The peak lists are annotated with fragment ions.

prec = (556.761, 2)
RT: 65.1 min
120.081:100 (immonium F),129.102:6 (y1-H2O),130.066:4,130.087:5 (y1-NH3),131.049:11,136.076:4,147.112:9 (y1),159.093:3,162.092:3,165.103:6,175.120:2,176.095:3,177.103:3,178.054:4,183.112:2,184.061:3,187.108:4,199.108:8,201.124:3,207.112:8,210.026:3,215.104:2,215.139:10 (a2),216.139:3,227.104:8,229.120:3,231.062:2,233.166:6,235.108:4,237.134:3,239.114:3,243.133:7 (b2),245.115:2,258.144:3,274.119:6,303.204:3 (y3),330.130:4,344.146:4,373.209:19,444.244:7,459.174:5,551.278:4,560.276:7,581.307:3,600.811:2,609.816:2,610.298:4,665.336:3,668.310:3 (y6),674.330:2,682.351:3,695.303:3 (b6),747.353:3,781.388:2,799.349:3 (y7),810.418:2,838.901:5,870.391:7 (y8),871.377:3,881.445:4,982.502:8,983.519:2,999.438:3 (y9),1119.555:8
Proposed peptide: LEAMCFDGVK
Reliability: very likely
Molecular formula: C48H77N11O15S2
Backbone bonds with an ion: 7 of 9
Protein match: Eukaryotic translation initiation factor 1A, X-chromosomal (EIF1AX, P47813)
Residues: 47-56
Measured neutral mass: 1111.507 Da

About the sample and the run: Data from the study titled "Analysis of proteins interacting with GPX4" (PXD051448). The biological source of the sample is Homo sapiens. Conditions of this sample: strain: HEK293T; material: cell lysate; genotype: empty vector; extract: anti-Flag immunoprecipitation. Peptides were generated by digestion with trypsin. Spectra were recorded on LTQ Orbitrap using HCD fragmentation.